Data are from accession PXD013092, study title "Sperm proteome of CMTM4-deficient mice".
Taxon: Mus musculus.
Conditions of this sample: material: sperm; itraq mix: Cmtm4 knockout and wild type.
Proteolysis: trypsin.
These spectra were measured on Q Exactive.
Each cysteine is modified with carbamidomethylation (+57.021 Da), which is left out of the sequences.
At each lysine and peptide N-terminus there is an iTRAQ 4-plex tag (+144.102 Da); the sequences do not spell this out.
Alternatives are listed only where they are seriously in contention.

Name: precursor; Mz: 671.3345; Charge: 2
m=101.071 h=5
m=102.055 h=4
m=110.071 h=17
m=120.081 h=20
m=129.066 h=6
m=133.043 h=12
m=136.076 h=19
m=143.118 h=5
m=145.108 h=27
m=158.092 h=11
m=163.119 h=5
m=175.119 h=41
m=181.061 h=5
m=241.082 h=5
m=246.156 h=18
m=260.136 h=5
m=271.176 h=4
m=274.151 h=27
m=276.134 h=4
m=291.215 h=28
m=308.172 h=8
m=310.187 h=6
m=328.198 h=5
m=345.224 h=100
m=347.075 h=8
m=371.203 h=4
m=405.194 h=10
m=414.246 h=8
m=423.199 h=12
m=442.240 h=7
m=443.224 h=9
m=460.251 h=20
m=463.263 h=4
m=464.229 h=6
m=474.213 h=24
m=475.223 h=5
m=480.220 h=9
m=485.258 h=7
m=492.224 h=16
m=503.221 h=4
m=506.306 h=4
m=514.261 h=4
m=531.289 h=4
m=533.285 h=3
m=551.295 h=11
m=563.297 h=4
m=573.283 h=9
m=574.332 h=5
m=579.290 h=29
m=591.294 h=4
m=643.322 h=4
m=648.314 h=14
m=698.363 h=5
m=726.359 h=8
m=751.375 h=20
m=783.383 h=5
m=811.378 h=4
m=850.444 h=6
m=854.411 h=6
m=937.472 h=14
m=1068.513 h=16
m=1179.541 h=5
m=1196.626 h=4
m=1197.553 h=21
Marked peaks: 175.119 y1+ +R | 345.224 y3+ +GI | 460.251 y4+ +N[Deamidated] | 531.289 y5+ +A | 751.375 y7+ +GY | 850.444 y8+ +V | 937.472 y9+ +S | 1068.513 y10+ +M | 274.151 b1+ +E | 405.194 b2+ +M | 492.224 b3+ +S | 591.294 b4+ +V | 648.314 b5+ +G | 811.378 b6+ +Y | 158.092 y1-NH3+ | 271.176 y2-NH3+ | 328.198 y3-NH3+ | 442.240 y4-H2O+ | 443.224 y4-NH3+ | 514.261 y5-NH3+ | 474.213 b3-H2O+ | 573.283 b4-H2O+ | 246.156 a1+ | 464.229 a3+ | 563.297 a4+ | 783.383 a6+ | 102.055 immonium E | 136.076 immonium Y | 145.108 cleaved tag
Ranking:
- EMSVGYAN[Deamidated]GIR: 0.99
Calculated mass: 1340.6516 Da | Precursor error: +2.1 ppm | Backbone bonds with an ion: 9 of 10 | Precursor neutral mass: 1340.654 Da | Order not shown by the fragments: G9-I10